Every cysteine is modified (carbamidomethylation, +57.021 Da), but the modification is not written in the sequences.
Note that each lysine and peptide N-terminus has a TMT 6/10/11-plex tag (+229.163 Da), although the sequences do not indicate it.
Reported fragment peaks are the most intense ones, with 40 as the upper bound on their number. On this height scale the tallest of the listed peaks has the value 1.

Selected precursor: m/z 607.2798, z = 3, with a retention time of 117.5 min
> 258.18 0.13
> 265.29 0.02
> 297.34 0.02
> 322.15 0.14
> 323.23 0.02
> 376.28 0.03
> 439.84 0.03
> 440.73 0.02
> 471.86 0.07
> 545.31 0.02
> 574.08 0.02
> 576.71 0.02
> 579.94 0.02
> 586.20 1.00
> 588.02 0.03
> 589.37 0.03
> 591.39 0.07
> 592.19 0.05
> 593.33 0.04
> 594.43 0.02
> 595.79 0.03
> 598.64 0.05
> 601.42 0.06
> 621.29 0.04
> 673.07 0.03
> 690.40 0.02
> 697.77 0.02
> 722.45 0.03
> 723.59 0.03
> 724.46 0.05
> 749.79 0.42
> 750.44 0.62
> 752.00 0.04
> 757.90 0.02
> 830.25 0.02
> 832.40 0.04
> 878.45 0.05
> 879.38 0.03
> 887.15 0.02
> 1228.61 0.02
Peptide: FPAMSDAYDRDM[+15.9949]R (prob. 90%)
Modifications: oxidation on M12; Chemical formula: C74[13C]4H119N20[15N]O25S2; Error: -3.1 ppm; Share of listed intensity explained: 25%; Backbone bonds with an ion: 5 of 12; Source protein: Purine nucleoside phosphorylase (Pnp, P85973); Taxon: Rattus norvegicus
What each peak is: 297.34 -> y4(2+), 322.15 -> y2, 439.84 -> b6(2+), 471.86 -> y7(2+), 545.31 -> b3, 601.42 -> precursor-H2O(3+), 722.45 -> y12(2+), 749.79 -> b11(2+), 878.45 -> b6, 879.38 -> b6 isotope

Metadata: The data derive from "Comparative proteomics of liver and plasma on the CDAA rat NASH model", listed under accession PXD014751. Source species: Rattus norvegicus. Sample conditions: strain: Han Wistar (RjHan:WI); time: 12 weeks on diet; diet: CDAA and CSAA animals mixed in one TMT plex. Protease for the digest: trypsin. The fragmentation method was CID, and the measurements were made on Orbitrap Fusion Lumos. Fragment m/z values are accurate only to about 0.5.